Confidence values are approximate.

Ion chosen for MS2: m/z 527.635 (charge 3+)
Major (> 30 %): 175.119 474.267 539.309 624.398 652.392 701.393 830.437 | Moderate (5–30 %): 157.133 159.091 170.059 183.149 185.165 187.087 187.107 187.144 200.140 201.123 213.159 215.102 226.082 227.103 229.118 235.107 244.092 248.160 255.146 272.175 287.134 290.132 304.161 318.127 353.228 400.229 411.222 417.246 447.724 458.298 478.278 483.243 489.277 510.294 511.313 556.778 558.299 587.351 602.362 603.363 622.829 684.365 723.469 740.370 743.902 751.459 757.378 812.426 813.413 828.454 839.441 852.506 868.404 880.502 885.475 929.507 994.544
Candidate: RPVWLVENLGIER (99%)
Modified residues: none | Chemical formula: C72H117N21O19 | Monoisotopic mass: 1579.8835 Da | Intensity explained: 64% | Backbone bonds with an ion: 10 of 12 | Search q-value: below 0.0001 | Species: Ruegeria pomeroyi | Measured neutral mass: 1579.883 Da | Stretches of unproven order: R1-V3
Peaks accounted for: 159.091 -> Imm-W | 175.119 -> y_1 | 185.165 -> internal LV-CO | 201.123 -> internal VE-CO | 213.159 -> internal LV | 226.082 -> internal EN-H2O | 229.118 -> internal VE | 244.092 -> internal EN | 287.134 -> y_2-NH3 | 304.161 -> y_2 | 353.228 -> b_3 | 417.246 -> y_3 | 474.267 -> y_4 | 511.313 -> a_4 | 539.309 -> b_4 | 587.351 -> y_5 | 624.398 -> a_5 | 652.392 -> b_5 | 684.365 -> y_6-NH3 | 701.393 -> y_6 | 723.469 -> a_6 | 751.459 -> b_6 | 812.426 -> y_7-H2O | 813.413 -> y_7-NH3 | 830.437 -> y_7 | 852.506 -> a_7 | 880.502 -> b_7 | 929.507 -> y_8 | 994.544 -> b_8
Further peaks fit a co-eluting peptide: MWIDFGPEIGERK (3+), giving 318.127 -> b_2 | 489.277 -> y_4 | 602.362 -> y_5 | 828.454 -> y_7 | 885.475 -> y_8

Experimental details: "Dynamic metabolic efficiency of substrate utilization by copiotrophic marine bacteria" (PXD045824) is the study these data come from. Species in the dataset: Alteromonas macleodii and Ruegeria pomeroyi DSS-3. Conditions of this sample: strain: DSS-3; material: cells; medium: glucose + acetate. Enzymatic digestion was performed using trypsin. The experiment used Orbitrap Fusion as its mass spectrometer.